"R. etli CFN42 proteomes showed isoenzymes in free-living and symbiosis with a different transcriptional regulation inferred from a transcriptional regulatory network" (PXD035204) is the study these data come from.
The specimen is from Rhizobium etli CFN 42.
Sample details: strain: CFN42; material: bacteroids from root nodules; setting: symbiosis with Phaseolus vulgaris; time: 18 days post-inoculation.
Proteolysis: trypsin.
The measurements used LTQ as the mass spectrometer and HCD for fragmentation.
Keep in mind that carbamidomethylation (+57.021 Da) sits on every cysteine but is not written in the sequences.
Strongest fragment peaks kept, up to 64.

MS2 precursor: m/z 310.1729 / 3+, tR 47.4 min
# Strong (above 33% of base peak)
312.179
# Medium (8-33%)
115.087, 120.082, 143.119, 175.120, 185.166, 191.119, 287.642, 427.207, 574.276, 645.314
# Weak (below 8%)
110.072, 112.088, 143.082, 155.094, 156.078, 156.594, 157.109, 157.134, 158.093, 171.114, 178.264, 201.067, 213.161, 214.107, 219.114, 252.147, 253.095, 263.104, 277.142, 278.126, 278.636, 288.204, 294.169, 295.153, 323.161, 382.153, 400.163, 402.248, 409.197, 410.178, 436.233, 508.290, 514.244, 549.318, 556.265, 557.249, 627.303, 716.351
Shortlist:
1. LVAAFDHR | 99%
Modifications: none
Molecular formula: C42H65N13O11
Calculated mass: 927.4926 Da
Mass error: +4.5 ppm
Backbone bonds with an ion: 6 of 7
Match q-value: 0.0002
Precursor neutral mass: 927.497 Da
Order not fixed by the main ion series: L1-V2
Peak identities:
175.120  y1
312.179  y2
156.594  y2 2+
427.207  y3
214.107  y3 2+
574.276  y4
287.642  y4 2+
645.314  y5
323.161  y5 2+
716.351  y6
213.161  b2
157.109  y1-H2O
158.093  y1-NH3
294.169  y2-H2O
295.153  y2-NH3
409.197  y3-H2O
410.178  y3-NH3
556.265  y4-H2O
557.249  y4-NH3
278.636  y4-H2O 2+
627.303  y5-H2O
185.166  a2
115.087  internal-AA-CO
143.082  internal-AA
143.119  internal-VA-CO
171.114  internal-VA
191.119  internal-AF-CO
219.114  internal-AF
253.095  internal-DH
263.104  internal-FD
400.163  internal-FDH
110.072  immonium H
112.088  immonium R-NH3
120.082  immonium F